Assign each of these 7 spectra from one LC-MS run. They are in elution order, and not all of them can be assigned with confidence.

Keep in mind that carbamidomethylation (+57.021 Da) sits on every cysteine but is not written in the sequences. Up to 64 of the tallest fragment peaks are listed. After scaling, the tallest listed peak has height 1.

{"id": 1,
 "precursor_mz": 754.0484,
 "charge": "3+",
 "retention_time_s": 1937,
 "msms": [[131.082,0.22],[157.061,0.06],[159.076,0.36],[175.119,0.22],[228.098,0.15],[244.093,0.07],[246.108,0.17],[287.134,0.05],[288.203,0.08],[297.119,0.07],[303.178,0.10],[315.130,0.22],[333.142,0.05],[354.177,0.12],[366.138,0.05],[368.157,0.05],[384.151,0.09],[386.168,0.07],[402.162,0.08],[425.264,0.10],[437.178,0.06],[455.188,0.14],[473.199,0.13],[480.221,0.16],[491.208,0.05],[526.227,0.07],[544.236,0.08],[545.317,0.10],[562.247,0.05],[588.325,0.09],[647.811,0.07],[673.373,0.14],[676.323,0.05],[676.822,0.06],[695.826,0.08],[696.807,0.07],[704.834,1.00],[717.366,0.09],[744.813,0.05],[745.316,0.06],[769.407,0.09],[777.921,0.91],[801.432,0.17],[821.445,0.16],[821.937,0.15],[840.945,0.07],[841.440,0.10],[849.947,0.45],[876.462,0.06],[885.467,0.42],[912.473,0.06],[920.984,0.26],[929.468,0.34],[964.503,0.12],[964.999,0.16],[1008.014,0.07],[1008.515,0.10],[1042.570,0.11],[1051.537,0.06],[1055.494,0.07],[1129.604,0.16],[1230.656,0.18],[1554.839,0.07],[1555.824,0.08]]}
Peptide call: SASSSAAGSPGGLTSLQQQKQ[Deamidated]RL
Confidence in the match: outside chance, 35%
Other contenders: SASSSAAGSPGGLTSLQQ[Deamidated]QKQRL [outside chance, 25%]; SASSSAAGSPGGLTSLQQQ[Deamidated]KQRL [outside chance, 20%]; SASSSAAGSPGGLTSLQ[Deamidated]QQKQRL [outside chance, 10%]
The fragments leave the site open.
What each peak is for the first candidate: 131.082 a2, 159.076 b2, 228.098 b3-H2O, 246.108 b3, 287.134 SAAG internal, 288.203 y2, 315.130 b4-H2O, 333.142 b4, 402.162 b5-H2O, 473.199 b6-H2O, 491.208 b6, 544.236 b7-H2O, 562.247 b7, 769.407 y14-NH3^2, 777.921 y14^2, 821.445 y15^2, 840.945 y16-H2O^2, 841.440 y16-NH3^2, 849.947 y16^2, 876.462 y17-H2O^2, 885.467 y17^2, 912.473 y7-NH3, 920.984 y18^2, 964.503 y19^2, 964.999 y19^2 isotope, 1008.014 y20^2, 1008.515 y20^2 isotope, 1051.537 y21^2, 1129.604 y9, 1230.656 y10, 1554.839 y14

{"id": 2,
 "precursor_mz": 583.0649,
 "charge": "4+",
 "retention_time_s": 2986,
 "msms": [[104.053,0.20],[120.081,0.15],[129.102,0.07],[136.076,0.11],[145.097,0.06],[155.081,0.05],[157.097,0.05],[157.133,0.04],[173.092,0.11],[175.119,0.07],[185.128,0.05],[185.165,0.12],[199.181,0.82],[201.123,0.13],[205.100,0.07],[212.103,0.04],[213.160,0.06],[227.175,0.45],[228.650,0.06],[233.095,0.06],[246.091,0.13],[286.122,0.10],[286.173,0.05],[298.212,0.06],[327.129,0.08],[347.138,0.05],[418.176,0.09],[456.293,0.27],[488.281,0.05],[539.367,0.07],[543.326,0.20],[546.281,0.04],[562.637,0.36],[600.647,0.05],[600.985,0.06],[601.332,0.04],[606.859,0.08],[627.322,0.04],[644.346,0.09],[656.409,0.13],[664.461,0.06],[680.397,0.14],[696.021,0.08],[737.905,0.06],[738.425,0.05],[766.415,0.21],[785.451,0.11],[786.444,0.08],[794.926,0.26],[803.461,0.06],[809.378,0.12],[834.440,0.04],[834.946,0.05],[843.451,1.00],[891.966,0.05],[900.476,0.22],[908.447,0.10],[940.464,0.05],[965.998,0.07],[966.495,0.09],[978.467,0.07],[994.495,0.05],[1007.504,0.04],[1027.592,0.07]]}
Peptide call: ILATMNPGGDFGKKELSPALRN
Confidence in the match: secure, 99%
PTMs: none; Explained intensity: 71%
What each peak is: 104.053 immonium M, 120.081 immonium F, 145.097 AT-CO internal, 155.081 PG internal, 157.133 LA-CO internal, 173.092 AT internal, 185.128 LA internal, 199.181 a2, 201.123 LS internal, 205.100 TM-CO internal, 212.103 NP internal, 227.175 b2, 233.095 TM internal, 246.091 MN internal, 298.212 b3, 327.129 PGGD internal, 347.138 TMN internal, 418.176 ATMN internal, 562.637 y16^3, 600.647 y17^3, 600.985 y17^3 isotope, 606.859 y11^2, 627.322 b6-NH3, 644.346 b6, 680.397 y12^2, 737.905 y13^2, 766.415 y14^2, 794.926 y15^2, 834.440 y16-H2O^2, 834.946 y16-NH3^2, 843.451 y16^2, 891.966 y17-NH3^2, 900.476 y17^2, 965.998 y18^2, 966.495 y18^2 isotope, 1007.504 y19-H2O^2, 1027.592 y9

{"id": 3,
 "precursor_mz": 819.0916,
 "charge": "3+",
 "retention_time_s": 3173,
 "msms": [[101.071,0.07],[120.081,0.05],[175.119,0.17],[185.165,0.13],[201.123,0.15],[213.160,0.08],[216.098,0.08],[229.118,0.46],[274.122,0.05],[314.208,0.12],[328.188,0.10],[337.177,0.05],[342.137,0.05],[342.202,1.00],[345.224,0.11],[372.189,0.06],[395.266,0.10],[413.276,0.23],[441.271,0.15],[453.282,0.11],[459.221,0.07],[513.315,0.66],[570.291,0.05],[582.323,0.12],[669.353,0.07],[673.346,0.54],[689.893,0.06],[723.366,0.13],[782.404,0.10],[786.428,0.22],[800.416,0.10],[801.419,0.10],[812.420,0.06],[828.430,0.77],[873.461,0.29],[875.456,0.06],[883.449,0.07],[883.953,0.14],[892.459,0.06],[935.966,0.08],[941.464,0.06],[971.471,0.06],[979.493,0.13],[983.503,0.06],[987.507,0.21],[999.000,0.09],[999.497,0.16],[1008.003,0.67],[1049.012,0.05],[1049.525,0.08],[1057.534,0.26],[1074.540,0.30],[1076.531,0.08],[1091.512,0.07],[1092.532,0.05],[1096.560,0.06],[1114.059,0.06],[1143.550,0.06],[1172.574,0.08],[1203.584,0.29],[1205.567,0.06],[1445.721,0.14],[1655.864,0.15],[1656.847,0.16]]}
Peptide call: LDLVGSSQPIKESNSLCPAGIRN
Confidence in the match: probable, 90%
PTMs: only the fixed ones; Explained intensity: 59%
What each peak is: 101.071 immonium Q, 185.165 LV-CO internal, 201.123 a2, 213.160 LV internal, 216.098 SQ internal, 229.118 b2, 274.122 LC internal, 314.208 a3, 328.188 DLV internal, 342.202 b3, 413.276 a4, 441.271 b4, 459.221 KESN internal, 669.353 b13-NH3^2, 723.366 y13^2, 782.404 b8-H2O, 800.416 b8, 801.419 b8 isotope, 828.430 y15^2, 883.449 y8-NH3, 883.953 y16-NH3^2, 892.459 y16^2, 935.966 y17^2, 979.493 y18^2, 987.507 y9, 999.000 b19^2, 999.497 y19-NH3^2, 1008.003 y19^2, 1049.012 y20-NH3^2, 1057.534 y20^2, 1445.721 y13, 1655.864 y15

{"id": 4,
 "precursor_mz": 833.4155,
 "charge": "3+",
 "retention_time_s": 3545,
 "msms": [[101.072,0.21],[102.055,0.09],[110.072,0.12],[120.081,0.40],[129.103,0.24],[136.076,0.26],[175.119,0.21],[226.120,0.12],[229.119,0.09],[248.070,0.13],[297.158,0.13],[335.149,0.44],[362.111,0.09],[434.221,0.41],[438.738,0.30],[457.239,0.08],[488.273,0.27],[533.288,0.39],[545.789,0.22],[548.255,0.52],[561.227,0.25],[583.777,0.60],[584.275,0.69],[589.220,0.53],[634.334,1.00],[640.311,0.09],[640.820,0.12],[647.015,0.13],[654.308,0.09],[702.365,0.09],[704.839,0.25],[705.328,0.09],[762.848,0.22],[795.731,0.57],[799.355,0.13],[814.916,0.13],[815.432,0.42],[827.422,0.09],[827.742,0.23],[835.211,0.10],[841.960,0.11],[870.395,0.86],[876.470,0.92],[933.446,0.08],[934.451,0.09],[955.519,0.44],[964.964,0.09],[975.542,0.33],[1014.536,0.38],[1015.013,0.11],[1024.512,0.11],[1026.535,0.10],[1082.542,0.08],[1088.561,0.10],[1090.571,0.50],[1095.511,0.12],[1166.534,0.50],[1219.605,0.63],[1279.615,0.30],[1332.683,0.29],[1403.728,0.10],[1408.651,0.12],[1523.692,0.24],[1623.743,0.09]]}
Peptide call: SCFGHPLAPQALEDVKTVVCRN
Confidence in the match: secure, 99%
PTMs: only the fixed ones; Explained intensity: 63%
What each peak is: 101.072 immonium Q, 102.055 immonium E, 110.072 immonium H, 120.081 immonium F, 226.120 PQ internal, 248.070 b2, 438.738 y7^2, 488.273 y8^2, 545.789 y9^2, 548.255 y4, 561.227 a5, 583.777 b11^2, 584.275 b11^2 isotope, 589.220 b5, 640.311 b12^2, 654.308 PQALED internal, 702.365 y12^2, 704.839 b13^2, 799.355 b7, 814.916 y14^2, 827.422 precursor-H2O^3, 827.742 precursor-NH3^3, 870.395 b8, 876.470 y7, 955.519 y17^2, 975.542 y8, 1090.571 y9, 1095.511 b10, 1166.534 b11, 1219.605 y10, 1279.615 b12, 1332.683 y11, 1403.728 y12, 1408.651 b13, 1523.692 b14

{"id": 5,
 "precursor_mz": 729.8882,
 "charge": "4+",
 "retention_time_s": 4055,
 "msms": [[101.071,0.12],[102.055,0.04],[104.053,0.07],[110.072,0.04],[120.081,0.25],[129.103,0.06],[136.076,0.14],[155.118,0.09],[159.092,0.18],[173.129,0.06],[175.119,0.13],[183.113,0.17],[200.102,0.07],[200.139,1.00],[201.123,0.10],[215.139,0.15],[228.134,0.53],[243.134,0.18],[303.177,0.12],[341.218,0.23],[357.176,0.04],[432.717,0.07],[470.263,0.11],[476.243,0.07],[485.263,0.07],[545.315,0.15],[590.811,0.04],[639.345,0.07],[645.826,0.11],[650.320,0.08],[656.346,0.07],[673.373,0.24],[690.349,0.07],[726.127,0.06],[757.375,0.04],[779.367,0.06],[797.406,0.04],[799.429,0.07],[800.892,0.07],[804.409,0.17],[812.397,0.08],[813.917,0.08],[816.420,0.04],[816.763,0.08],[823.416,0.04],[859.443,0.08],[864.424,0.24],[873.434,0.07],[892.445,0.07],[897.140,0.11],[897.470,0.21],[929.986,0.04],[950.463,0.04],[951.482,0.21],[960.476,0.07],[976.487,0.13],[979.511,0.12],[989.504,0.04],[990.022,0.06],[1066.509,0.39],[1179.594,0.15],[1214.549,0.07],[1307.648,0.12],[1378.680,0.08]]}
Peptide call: NLLELEVQKEQTLAQIDFMQKQRN
Confidence in the match: secure, 99%
PTMs: none; Explained intensity: 62%
What each peak is: 101.071 immonium Q, 102.055 immonium E, 104.053 immonium M, 120.081 immonium F, 200.102 AQ internal, 200.139 a2, 215.139 TL internal, 228.134 b2, 243.134 LE internal, 341.218 b3, 357.176 EVQ internal, 470.263 b4, 476.243 y7^2, 485.263 LELE internal, 545.315 y4, 656.346 y5-NH3, 673.373 y5, 804.409 y6, 816.420 y20^3, 859.443 y21^3, 897.140 y22^3, 897.470 y22^3 isotope, 951.482 y7, 989.504 y16^2, 1066.509 y8, 1179.594 y9, 1307.648 y10, 1378.680 y11

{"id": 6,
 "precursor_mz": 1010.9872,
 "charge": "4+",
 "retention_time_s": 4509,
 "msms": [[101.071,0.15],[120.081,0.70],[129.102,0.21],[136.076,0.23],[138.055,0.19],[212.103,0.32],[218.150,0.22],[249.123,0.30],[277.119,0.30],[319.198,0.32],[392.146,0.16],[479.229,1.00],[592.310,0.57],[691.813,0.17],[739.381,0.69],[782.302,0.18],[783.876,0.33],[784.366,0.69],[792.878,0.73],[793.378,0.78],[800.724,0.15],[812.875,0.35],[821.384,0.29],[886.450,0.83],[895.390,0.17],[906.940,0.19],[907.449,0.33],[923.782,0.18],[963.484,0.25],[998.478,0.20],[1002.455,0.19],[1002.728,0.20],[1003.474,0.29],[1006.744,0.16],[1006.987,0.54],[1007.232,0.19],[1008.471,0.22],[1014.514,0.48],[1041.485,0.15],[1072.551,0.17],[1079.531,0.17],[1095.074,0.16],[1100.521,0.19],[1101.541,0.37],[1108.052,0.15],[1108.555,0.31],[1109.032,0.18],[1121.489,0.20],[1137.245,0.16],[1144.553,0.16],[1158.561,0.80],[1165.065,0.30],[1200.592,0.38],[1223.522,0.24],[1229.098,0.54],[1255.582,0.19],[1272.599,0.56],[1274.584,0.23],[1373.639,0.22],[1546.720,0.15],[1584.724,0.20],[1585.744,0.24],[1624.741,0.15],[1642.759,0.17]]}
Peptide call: KFDDEN[Deamidated]LIRKHTGSGILSMANAGPNTNGSQFFICTAK
Confidence in the match: probable, 85%
Other contenders: none of these [outside chance, 15%]
PTMs: deamidation on N6; Explained intensity: 71%
What each peak is: 101.071 immonium Q, 120.081 immonium F, 129.102 y1-H2O, 212.103 PN internal, 218.150 y2, 319.198 y3, 479.229 y4, 592.310 y5, 739.381 y6, 783.876 y14-H2O^2, 784.366 y14-NH3^2, 792.878 y14^2, 793.378 y14^2 isotope, 800.724 b22^3, 812.875 y15-NH3^2, 821.384 y15^2, 886.450 y7, 923.782 b26^3, 1006.744 precursor-NH3^4, 1006.987 precursor-NH3^4 isotope, 1007.232 precursor-NH3^4 2nd isotope, 1014.514 y8, 1072.551 b19^2, 1101.541 y9, 1108.052 b20^2, 1108.555 b20^2 isotope, 1158.561 y10, 1165.065 b21^2, 1200.592 b22^2, 1229.098 b23^2, 1255.582 y11-NH3, 1272.599 y11, 1373.639 y12, 1584.724 y14, 1624.741 y15-NH3, 1642.759 b31-H2O^2

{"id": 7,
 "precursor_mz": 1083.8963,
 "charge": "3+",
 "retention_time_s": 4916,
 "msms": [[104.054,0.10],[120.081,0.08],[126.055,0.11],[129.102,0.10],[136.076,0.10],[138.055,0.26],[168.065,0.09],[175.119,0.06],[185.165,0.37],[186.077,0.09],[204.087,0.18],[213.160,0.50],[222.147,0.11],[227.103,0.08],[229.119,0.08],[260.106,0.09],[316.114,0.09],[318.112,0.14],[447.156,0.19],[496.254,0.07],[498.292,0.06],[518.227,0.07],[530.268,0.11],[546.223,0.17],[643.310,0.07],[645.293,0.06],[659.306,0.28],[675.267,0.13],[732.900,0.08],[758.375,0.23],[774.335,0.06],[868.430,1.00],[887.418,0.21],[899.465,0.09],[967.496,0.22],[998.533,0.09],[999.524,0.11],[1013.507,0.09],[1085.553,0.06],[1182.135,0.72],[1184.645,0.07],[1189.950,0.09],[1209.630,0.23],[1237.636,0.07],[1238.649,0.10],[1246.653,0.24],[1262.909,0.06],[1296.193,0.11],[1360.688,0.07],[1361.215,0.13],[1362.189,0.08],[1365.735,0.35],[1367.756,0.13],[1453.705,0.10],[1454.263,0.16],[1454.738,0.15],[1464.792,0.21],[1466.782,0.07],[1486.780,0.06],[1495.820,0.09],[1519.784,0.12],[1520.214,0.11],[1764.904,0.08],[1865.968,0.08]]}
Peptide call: VIMGEEVEPVGLMTGSGVVGVKVPQ[Deamidated]FSFSRL
Confidence in the match: uncertain, 60%
Other contenders: none of these [uncertain, 40%]
What each peak is: 104.054 immonium M, 120.081 immonium F, 185.165 a2, 213.160 b2, 227.103 EP internal, 229.119 EV internal, 316.114 GEE internal, 318.112 MGE internal, 530.268 b5, 659.306 b6, 732.900 y13^2, 758.375 b7, 868.430 y7-NH3, 887.418 b8, 1182.135 y23^2, 1237.636 y24-H2O^2, 1238.649 b25-H2O^2, 1246.653 y24^2, 1296.193 y25^2, 1365.735 y12, 1464.792 y13

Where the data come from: The sample derives from Homo sapiens. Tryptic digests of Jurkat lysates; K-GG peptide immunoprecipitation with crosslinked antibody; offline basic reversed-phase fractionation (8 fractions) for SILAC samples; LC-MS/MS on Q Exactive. Conditions of this sample: strain: Jurkat; extract: K-GG peptide immunoprecipitation; method: SILAC triple labelling (light/medium/heavy), basic reversed-phase fractionation; fraction: basic reversed-phase fraction 3. The fragments were produced by HCD.